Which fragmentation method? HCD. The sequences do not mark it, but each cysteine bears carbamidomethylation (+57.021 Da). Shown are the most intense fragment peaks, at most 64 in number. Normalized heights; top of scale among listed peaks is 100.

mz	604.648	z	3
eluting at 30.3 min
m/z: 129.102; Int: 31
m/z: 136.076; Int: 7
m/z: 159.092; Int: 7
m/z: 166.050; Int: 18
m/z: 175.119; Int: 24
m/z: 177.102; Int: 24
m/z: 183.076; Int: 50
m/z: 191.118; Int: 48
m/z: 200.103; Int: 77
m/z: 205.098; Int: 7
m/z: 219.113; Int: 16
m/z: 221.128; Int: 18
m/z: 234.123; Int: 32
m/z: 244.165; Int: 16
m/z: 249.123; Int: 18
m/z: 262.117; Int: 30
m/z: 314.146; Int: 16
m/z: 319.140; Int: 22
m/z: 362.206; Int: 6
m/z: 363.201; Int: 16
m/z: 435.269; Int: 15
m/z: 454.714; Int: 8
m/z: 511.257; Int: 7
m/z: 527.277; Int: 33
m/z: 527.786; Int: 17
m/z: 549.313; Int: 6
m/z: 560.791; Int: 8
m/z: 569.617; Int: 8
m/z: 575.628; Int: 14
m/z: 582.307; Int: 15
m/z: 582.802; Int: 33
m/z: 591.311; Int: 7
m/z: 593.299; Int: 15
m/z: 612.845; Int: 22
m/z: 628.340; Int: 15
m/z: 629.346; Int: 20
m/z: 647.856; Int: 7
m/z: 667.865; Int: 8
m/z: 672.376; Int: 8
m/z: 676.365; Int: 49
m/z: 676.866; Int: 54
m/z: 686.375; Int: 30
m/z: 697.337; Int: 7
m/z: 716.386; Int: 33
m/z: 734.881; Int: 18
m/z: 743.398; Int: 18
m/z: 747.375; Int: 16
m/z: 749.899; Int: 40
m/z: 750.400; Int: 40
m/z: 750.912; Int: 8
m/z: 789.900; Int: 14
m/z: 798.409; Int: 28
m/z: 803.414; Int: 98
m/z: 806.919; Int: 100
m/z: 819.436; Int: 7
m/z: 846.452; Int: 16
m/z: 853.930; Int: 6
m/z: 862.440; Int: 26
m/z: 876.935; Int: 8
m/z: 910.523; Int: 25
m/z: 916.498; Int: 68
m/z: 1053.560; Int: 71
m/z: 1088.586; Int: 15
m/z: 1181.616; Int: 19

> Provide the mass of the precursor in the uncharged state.
Multiplying (m/z − 1.00728) by 3 gives a neutral mass of 1810.922 Da.

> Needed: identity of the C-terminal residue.
Arginine, symbol R.

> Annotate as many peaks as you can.
- y(14)++, 806.919
- y(7), 803.414
- b(2), 200.103
- y(9), 1053.560
- y(8), 916.498
- y(12)++ iso1, 676.866
- b(2)-NH3, 183.076
- y(12)++, 676.365
- y(13)++ iso1, 750.400
- y(13)++, 749.899
- y(10)-NH3++, 582.802
- y(9)++, 527.277
- y(6), 716.386
- internal-NF-CO, 234.123
- internal-NF, 262.117
- y(14)-NH3++, 798.409
- y(15)-NH3++, 862.440
- internal-FG-CO, 177.102
- y(1), 175.119
- internal-NFG, 319.140
- y(5), 629.346
- y(10), 1181.616
- b(3), 314.146
- y(10)-H2O++, 582.307
- y(3), 435.269
- internal-FG, 205.098
- y(11)++, 647.856
- y(10)++, 591.311

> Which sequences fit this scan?
AQNFGLQHLSSGHFLR, probability 99%

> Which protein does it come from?
Adenylate kinase 4, mitochondrial (AK4, P27144), residues 26 to 41.

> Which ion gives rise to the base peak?
mz=806.919; ion=y(14)++; description=the last 14 residues (NFGLQHLSSGHFLR), charge 2+